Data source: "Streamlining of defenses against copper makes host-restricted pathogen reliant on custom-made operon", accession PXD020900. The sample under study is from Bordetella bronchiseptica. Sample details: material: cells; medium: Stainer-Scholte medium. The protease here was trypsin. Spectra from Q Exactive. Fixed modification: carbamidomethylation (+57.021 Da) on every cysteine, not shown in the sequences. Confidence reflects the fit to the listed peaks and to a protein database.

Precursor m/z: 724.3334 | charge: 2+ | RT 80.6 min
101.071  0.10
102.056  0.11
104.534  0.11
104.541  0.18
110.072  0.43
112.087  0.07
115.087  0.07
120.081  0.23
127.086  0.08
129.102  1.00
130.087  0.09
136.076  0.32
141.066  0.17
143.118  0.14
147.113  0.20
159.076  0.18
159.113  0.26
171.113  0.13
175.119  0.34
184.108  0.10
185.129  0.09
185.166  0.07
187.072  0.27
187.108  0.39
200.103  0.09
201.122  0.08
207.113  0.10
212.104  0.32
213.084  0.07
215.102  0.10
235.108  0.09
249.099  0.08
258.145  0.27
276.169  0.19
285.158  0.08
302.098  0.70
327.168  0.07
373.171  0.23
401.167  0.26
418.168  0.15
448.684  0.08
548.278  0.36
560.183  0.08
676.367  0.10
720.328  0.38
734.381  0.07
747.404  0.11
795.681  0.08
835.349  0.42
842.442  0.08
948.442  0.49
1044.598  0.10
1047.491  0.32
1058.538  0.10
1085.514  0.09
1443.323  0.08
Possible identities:
1) GEDVVIN[+0.9840]GDGQTSR (prob. 0.99)
Modifications: deamidation on N7 | Formula: C57H94N18O26 | Calculated mass: 1446.6587 Da | Mass error: -4.4 ppm | Bond coverage: 8 of 13 | Measured neutral mass: 1446.652 Da
Explained peaks:
- 101.07: imm Q
- 102.06: imm E
- 112.09: imm R-NH3
- 159.08: a2
- 175.12: y1
- 187.07: b2
- 302.10: b3
- 373.17: a4
- 401.17: b4
- 548.28: y5
- 720.33: y7
- 835.35: y8
- 948.44: y9